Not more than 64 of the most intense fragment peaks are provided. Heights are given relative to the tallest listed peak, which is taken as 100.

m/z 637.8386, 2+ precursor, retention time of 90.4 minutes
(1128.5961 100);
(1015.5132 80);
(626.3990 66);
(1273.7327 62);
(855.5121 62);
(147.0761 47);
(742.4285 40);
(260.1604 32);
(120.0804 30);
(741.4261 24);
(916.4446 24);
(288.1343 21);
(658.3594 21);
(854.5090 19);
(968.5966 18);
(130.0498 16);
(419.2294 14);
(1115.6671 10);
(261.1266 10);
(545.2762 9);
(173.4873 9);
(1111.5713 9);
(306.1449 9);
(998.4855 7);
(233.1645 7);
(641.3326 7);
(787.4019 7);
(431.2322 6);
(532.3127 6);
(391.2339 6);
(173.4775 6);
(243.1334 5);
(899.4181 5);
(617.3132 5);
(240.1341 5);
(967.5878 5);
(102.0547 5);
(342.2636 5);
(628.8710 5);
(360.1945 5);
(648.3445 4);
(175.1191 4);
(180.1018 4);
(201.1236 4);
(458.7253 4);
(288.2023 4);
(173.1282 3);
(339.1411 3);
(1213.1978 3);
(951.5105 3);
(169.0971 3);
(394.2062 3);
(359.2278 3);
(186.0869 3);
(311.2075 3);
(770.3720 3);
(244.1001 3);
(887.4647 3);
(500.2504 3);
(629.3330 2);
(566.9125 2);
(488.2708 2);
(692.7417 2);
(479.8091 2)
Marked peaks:
102.0547 Imm-E
130.0498 y1-NH3
147.0761 y1
186.0869 AN internal
243.1334 y2-NH3
260.1604 y2
261.1266 b2
359.2278 y3
360.1945 b3
431.2322 b4
488.2708 y4
545.2762 b5
617.3132 y5
641.3326 b6-NH3
658.3594 b6
770.3720 b7-NH3
787.4019 b7
899.4181 b8-NH3
916.4446 b8
951.5105 b9-CH4SO
998.4855 b9-NH3
1015.5132 b9
1111.5713 b10-NH3
1128.5961 b10
Best match: IM[Oxidation]VANIEEVLQ
Probability correct: 0.99
Modified residues: oxidation on M2
Chemical formula: C55H95N13O19S
Theoretical neutral mass: 1273.6588 Da
Protein: Vesicle-trafficking protein SEC22b (SEC22B, O75396)
Protein positions: 148-158
Precursor neutral mass: 1273.663 Da

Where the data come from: The sample comes from Homo sapiens. Take into account that no protease digestion was applied to these peptides. Analysis was carried out on Orbitrap Fusion.